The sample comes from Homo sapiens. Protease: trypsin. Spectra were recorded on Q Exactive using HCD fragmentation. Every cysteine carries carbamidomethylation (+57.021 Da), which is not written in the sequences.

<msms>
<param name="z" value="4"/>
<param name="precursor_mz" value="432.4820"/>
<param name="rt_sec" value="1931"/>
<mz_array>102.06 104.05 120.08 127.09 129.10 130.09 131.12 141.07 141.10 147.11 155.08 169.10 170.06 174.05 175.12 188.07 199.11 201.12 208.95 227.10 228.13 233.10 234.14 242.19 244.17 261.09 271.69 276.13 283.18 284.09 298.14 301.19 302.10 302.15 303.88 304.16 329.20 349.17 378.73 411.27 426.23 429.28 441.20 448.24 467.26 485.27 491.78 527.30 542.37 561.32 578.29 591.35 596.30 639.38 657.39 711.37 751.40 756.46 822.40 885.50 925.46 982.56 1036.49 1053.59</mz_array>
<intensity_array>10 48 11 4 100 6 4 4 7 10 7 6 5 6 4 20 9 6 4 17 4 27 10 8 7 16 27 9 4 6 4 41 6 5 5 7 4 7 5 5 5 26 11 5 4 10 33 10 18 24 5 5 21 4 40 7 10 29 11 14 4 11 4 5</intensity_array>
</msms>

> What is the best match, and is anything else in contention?
MEGDLKAPEVDIKGPK
Confidence: confident, 99%
Alternatives: n/a

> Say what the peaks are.
102.06 immonium E, 104.05 immonium M, 127.09 int GP-CO, 129.10 y1-H2O, 130.09 y1-NH3, 141.10 int AP-CO, 147.11 y1, 155.08 int GP, 169.10 int AP, 199.11 int PE-CO, 227.10 int PE, 233.10 a2, 242.19 int LK, 244.17 y2, 261.09 b2, 271.69 y5++, 283.18 y3-H2O, 284.09 int EGD-H2O, 298.14 int APE, 301.19 y3, 302.10 int EGD, 329.20 y6++, 378.73 y7++, 411.27 y4-H2O, 426.23 int KAPE, 429.28 y4, 441.20 int PEVD, 491.78 y9++, 527.30 y10++, 542.37 y5, 591.35 y11++, 639.38 y6-H2O, 657.39 y6, 756.46 y7, 885.50 y8, 982.56 y9, 1053.59 y10